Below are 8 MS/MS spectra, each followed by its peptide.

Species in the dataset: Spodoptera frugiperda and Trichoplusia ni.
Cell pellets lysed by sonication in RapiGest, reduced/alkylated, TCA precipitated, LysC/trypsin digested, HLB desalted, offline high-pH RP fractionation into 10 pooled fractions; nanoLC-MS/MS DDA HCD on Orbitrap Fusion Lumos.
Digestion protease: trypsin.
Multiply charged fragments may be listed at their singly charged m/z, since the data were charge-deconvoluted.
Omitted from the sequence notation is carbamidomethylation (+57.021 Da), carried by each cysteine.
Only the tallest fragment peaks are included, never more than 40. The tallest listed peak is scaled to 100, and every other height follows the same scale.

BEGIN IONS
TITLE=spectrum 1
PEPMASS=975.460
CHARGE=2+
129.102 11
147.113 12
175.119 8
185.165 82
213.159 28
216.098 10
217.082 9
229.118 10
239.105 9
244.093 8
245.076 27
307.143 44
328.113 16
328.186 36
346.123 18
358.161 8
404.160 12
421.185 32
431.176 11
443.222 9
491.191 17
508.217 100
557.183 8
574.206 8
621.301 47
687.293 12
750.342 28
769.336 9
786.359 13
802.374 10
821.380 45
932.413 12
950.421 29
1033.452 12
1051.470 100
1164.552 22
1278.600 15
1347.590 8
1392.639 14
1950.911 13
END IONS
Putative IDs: {"VIDETNNITEAEISNCK": 0.99}
Peak identities: 147.11 = y_1 +K, 307.14 = y_2 +C, 421.19 = y_3 +N, 508.22 = y_4 +S, 621.30 = y_5 +I, 750.34 = y_6 +E, 821.38 = y_7 +A, 950.42 = y_8 +E, 1051.47 = y_9 +T, 1164.55 = y_10 +I, 1278.60 = y_11 +N, 1392.64 = y_12 +N, 213.16 = b_2 +VI, 328.19 = b_3 +D, 786.36 = b_7, 129.10 = y_1-H2O, 404.16 = y_3-NH3, 491.19 = y_4-NH3, 932.41 = y_8-H2O, 1033.45 = y_9-H2O, 769.34 = b_7-NH3, 185.17 = a_2, 216.10 = internal-TN, 217.08 = internal-DE-CO, 229.12 = internal-ID, 245.08 = internal-DE, 328.11 = internal-DET-H2O, 346.12 = internal-DET, 358.16 = internal-IDE, 431.18 = internal-TEAE, 443.22 = internal-TNNI

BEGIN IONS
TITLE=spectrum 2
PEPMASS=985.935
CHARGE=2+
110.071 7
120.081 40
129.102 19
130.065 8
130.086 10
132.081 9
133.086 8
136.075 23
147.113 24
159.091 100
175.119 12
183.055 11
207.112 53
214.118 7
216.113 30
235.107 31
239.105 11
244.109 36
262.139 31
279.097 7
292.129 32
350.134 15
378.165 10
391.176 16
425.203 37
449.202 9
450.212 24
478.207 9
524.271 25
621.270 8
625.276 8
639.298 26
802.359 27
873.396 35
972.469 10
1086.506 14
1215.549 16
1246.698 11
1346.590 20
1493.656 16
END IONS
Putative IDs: {"SFGWFMENVAYDVYDK": 0.99}
Peak identities: 147.11 = y_1 +K, 262.14 = y_2 +D, 425.20 = y_3 +Y, 524.27 = y_4 +V, 639.30 = y_5 +D, 802.36 = y_6 +Y, 873.40 = y_7 +A, 972.47 = y_8 +V, 1086.51 = y_9 +N, 1215.55 = y_10 +E, 1346.59 = y_11 +M, 1493.66 = y_12 +F, 235.11 = b_2 +SF, 292.13 = b_3 +G, 478.21 = b_4 +W, 625.28 = b_5 +F, 129.10 = y_1-H2O, 130.09 = y_1-NH3, 207.11 = a_2, 450.21 = a_4, 214.12 = internal-NV, 216.11 = internal-GW-CO, 244.11 = internal-GW, 279.10 = internal-YD, 350.13 = internal-AYD, 378.17 = internal-YDV, 391.18 = internal-FGW, 449.20 = internal-VAYD, 120.08 = immonium F, 136.08 = immonium Y, 159.09 = immonium W

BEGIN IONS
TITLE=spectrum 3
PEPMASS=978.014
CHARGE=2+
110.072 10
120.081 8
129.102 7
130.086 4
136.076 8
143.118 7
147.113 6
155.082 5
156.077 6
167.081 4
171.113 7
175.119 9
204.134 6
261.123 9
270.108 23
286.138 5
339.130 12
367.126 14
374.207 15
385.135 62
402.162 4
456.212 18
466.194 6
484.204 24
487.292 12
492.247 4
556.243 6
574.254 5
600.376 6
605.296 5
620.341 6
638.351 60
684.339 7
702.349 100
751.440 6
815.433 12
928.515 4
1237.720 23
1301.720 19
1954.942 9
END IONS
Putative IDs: {"VAPGDDVPYLLLPPDM[+15.9949]VK": 0.90}
Peak identities: 147.11 = y_1 +K, 605.30 = y_5, 702.35 = y_6 +P, 815.43 = y_7 +L, 928.52 = y_8 +L, 1301.72 = y_11 +PYL, 171.11 = b_2 +VA, 129.10 = y_1-H2O, 130.09 = y_1-NH3, 638.35 = y_6-CH4SO, 684.34 = y_6-H2O, 751.44 = y_7-CH4SO, 1237.72 = y_11-CH4SO, 143.12 = a_2, 270.11 = internal-PGD, 374.21 = internal-PYL, 385.14 = internal-PGDD, 484.20 = internal-PGDDV, 487.29 = internal-PYLL, 556.24 = internal-PPDM[+15.9949]V, 600.38 = internal-PYLLL, 136.08 = immonium Y

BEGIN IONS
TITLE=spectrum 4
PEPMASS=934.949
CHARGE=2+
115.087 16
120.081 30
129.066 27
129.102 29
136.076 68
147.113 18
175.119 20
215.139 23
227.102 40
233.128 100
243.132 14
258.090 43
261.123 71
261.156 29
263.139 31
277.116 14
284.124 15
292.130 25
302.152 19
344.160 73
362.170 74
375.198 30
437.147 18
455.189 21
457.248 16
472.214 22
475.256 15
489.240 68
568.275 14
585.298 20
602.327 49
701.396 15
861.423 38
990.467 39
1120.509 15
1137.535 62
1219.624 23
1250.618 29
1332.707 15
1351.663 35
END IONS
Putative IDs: {"AGEPYTLFECVLNNNK": 0.99}
Peak identities: 147.11 = y_1 +K, 261.16 = y_2 +N, 375.20 = y_3 +N, 489.24 = y_4 +N, 602.33 = y_5 +L, 701.40 = y_6 +V, 861.42 = y_7 +C, 990.47 = y_8 +E, 1137.54 = y_9 +F, 1250.62 = y_10 +L, 1351.66 = y_11 +T, 129.07 = b_2 +AG, 129.10 = y_1-H2O, 472.21 = y_4-NH3, 585.30 = y_5-NH3, 1120.51 = y_9-NH3, 215.14 = internal-TL, 227.10 = internal-EP, 233.13 = internal-PY-CO, 261.12 = internal-PY, 277.12 = internal-FE, 284.12 = internal-GEP, 344.16 = internal-PYT-H2O, 362.17 = internal-PYT, 437.15 = internal-FEC, 475.26 = internal-PYTL, 120.08 = immonium F, 136.08 = immonium Y

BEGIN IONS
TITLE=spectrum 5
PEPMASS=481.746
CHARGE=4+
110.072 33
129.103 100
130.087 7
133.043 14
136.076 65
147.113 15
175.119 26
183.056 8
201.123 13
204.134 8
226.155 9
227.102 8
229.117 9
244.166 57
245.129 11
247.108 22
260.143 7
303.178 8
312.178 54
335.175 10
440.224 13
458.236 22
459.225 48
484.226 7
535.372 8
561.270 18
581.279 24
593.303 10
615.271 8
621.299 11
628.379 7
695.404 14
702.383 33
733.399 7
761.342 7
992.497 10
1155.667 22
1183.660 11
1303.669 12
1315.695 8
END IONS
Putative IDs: {"RDVSYPVRPICPGDHR": 0.90}
Peak identities: 175.12 = y_1 +R, 312.18 = y_2 +H, 484.23 = y_4 +GD, 581.28 = y_5 +P, 1303.67 = y_11, 458.24 = b_4, 621.30 = b_5 +Y, 1183.66 = b_10, 440.22 = b_4-H2O, 593.30 = a_5, 1155.67 = a_10, 110.07 = immonium H, 133.04 = immonium C(cam), 136.08 = immonium Y

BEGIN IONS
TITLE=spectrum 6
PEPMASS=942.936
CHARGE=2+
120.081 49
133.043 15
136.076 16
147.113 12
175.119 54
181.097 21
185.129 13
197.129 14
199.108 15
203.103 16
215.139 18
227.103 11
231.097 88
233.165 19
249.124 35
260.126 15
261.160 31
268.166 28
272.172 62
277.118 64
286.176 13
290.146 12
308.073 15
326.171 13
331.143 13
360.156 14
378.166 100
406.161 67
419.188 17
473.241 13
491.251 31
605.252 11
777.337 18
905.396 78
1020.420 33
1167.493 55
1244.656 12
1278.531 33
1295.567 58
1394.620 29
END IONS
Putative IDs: {"TEFLVQFDGAATGEEDR": 0.99}
Peak identities: 175.12 = y_1 +R, 290.15 = y_2 +D, 419.19 = y_3 +E, 605.25 = y_5 +GE, 777.34 = y_7 +AT, 905.40 = y_9 +GA, 1020.42 = y_10 +D, 1167.49 = y_11 +F, 1394.62 = y_13 +VQ, 231.10 = b_2 +TE, 378.17 = b_3 +F, 491.25 = b_4 +L, 1278.53 = y_12-NH3, 360.16 = b_3-H2O, 473.24 = b_4-H2O, 203.10 = a_2, 233.17 = internal-FL-CO, 249.12 = internal-EF-CO, 261.16 = internal-FL, 277.12 = internal-EF, 120.08 = immonium F

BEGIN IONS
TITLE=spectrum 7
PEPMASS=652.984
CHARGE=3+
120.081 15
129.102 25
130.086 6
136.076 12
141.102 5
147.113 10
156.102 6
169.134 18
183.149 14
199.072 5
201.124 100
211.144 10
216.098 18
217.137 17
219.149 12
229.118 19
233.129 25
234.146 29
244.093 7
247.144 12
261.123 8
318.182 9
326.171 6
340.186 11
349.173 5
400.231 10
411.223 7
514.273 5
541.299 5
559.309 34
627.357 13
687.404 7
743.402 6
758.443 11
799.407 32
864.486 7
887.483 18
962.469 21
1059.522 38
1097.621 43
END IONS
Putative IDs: {"DITNEDGDPLEAKPLDSK": 0.99}
Peak identities: 147.11 = y_1 +K, 234.15 = y_2 +S, 349.17 = y_3 +D, 559.31 = y_5 +PL, 687.40 = y_6 +K, 758.44 = y_7 +A, 887.48 = y_8 +E, 1097.62 = y_10 +PL, 229.12 = b_2 +DI, 129.10 = y_1-H2O, 130.09 = y_1-NH3, 541.30 = y_5-H2O, 201.12 = a_2, 183.15 = internal-PL-CO, 211.14 = internal-PL, 216.10 = internal-TN, 244.09 = internal-NE, 326.17 = internal-DPL, 340.19 = internal-PLE, 411.22 = internal-PLEA

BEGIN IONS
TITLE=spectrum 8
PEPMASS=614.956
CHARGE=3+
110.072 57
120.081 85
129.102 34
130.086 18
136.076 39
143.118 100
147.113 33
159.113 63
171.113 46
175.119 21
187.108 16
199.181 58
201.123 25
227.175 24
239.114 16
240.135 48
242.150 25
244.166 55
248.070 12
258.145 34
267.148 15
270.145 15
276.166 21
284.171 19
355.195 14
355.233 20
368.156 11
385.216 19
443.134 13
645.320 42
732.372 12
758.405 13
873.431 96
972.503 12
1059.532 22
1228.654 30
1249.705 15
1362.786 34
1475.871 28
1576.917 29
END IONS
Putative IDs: {"ILQCNGYDFTM[+15.9949]VTHK": 0.90}
Peak identities: 147.11 = y_1 +K, 284.17 = y_2 +H, 385.22 = y_3 +T, 732.37 = y_6 +TM[+15.9949]V, 227.18 = b_2 +IL, 355.23 = b_3 +Q, 129.10 = y_1-H2O, 130.09 = y_1-NH3, 267.15 = y_2-NH3, 199.18 = a_2, 110.07 = immonium H, 120.08 = immonium F, 136.08 = immonium Y